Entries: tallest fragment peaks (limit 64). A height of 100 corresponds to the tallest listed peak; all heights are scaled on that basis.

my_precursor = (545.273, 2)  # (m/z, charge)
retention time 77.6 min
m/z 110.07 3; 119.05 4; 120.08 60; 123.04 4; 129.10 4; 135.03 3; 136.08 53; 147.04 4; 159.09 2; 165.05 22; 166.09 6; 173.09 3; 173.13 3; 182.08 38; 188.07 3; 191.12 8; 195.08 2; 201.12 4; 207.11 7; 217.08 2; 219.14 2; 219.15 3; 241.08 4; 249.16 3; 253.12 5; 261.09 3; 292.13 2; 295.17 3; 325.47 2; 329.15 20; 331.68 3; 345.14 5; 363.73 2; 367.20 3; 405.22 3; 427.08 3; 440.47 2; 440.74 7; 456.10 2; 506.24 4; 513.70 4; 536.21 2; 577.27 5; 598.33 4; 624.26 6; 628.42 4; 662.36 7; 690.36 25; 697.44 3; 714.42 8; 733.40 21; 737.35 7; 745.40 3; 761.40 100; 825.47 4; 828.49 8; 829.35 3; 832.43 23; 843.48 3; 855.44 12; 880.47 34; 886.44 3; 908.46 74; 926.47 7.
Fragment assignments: 182.08 y1 +Y; 329.15 y2 +F; 855.44 y7; 926.47 y8 +A; 506.24 b4; 577.27 b5 +A; 690.36 b6 +L; 761.40 b7 +A; 908.46 b8 +F; 207.11 a2; 662.36 a6; 733.40 a7; 880.47 a8; 120.08 imm F; 136.08 imm Y
Plausible peptides:
#1 YADRALAFY, probability 99%
Mods: none
Bond coverage: 7 of 8
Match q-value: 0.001
From protein: E3 ubiquitin-protein ligase TRIM47 (TRIM47, Q96LD4)
Taxon: Homo sapiens

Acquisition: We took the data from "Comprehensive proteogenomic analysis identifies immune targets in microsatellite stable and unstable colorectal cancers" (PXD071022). Taxonomy: Homo sapiens. Frozen tumour tissue was homogenised and lysed in CHAPS. MHC I complexes were immunoprecipitated with W6/32, eluted with acid and peptides desalted on C18 stage tips. Runs used a nanoLC Aurora 25 cm C18 column with a 106 min gradient on an Orbitrap Ascend in DDA mode. Recorded for this sample: material: primary tumor tissue (colon); clinical group: colorectal signet ring cell carcinoma; extract: HLA class I peptides (W6/32 immunoprecipitation). Enzyme: none (no digestion step). The instrument in this experiment was Orbitrap Ascend.